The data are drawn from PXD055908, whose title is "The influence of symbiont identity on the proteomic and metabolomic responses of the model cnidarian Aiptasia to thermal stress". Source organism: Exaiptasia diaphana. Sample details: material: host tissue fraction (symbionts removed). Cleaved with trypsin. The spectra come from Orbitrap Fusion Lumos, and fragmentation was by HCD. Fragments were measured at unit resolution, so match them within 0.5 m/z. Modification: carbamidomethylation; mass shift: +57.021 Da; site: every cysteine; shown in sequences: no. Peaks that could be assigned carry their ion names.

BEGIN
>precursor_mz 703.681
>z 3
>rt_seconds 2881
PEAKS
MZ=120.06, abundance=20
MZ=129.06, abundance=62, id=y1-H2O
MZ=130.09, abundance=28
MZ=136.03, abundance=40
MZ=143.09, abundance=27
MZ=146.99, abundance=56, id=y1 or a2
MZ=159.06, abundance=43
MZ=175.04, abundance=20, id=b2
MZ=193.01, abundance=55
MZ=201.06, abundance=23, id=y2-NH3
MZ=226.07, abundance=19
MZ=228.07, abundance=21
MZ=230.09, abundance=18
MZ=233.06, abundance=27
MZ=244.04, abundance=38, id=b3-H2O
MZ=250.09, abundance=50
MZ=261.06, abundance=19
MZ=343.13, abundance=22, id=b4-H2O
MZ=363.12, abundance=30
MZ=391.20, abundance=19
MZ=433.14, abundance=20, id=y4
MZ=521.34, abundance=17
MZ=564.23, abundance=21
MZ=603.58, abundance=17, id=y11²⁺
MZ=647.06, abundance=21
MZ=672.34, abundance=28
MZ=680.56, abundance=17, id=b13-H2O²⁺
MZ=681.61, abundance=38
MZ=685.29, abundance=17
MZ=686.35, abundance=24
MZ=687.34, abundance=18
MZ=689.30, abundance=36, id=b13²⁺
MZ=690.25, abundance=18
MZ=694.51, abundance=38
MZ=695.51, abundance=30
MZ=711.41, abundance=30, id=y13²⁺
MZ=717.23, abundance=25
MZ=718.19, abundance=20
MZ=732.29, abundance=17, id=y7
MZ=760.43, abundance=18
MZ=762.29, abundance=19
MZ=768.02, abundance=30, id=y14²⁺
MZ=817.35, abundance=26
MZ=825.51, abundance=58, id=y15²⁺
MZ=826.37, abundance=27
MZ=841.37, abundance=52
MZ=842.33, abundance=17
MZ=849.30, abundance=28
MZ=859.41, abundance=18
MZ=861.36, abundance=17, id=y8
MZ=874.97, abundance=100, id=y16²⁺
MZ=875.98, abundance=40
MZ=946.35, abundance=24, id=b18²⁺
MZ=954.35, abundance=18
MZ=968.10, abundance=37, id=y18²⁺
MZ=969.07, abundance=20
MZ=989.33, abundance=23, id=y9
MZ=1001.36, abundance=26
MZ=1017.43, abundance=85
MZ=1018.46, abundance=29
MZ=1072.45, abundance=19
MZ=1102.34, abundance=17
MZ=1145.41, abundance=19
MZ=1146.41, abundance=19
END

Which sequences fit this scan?
- SSSVVDLSETDKEAVESQAK (prob. 0.99)

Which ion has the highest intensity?
m/z 874.97, ion y16²⁺, the last 16 residues (VDLSETDKEAVESQAK), charge 2+.